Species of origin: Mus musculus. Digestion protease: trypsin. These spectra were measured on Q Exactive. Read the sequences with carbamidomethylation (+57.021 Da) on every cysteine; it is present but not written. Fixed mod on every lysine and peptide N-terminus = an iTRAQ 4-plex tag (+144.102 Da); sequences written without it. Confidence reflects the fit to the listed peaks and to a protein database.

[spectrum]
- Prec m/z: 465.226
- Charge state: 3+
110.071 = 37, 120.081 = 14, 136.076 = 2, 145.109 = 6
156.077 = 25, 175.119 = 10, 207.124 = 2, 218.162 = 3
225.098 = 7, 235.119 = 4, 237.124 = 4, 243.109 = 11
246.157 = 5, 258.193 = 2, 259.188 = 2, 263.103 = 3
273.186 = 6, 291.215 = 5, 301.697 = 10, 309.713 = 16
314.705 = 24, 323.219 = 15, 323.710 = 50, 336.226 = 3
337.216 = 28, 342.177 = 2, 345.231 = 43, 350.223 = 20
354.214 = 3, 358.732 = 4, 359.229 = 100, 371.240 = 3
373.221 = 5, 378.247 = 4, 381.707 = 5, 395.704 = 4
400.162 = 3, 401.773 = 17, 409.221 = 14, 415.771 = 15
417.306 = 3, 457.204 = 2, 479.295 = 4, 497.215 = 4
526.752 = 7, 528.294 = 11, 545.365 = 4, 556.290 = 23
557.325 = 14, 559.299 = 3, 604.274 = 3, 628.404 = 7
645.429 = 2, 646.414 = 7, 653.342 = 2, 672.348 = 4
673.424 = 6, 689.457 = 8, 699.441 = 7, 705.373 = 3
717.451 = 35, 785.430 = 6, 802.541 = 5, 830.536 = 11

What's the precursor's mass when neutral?
1392.656 Da, which is the difference m/z − 1.00728 multiplied by 3.

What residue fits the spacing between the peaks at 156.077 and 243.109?
The separation is 87.032, consistent with serine (S) at residue mass 87.032.

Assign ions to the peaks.
156.077 is y1+, 243.109 is y2+, 342.177 is y3+, 457.204 is y4+, 604.274 is y5+, 246.157 is b1+, 409.221 is b2+, 556.290 is b3+, 653.342 is b4+, 395.704 is b5++, 526.752 is b7++, 225.098 is y2-H2O+, 218.162 is a1+, 528.294 is a3+, 400.162 is int(HFD), 497.215 is int(PHFD), 110.071 is immonium H, 120.081 is immonium F, 136.076 is immonium Y, 145.109 is cleaved tag

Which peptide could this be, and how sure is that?
  TYFPHFDVSH (confidence 0.99)

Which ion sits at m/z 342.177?
mz=342.177; ion=y3+; description=the last 3 residues (VSH), charge 1+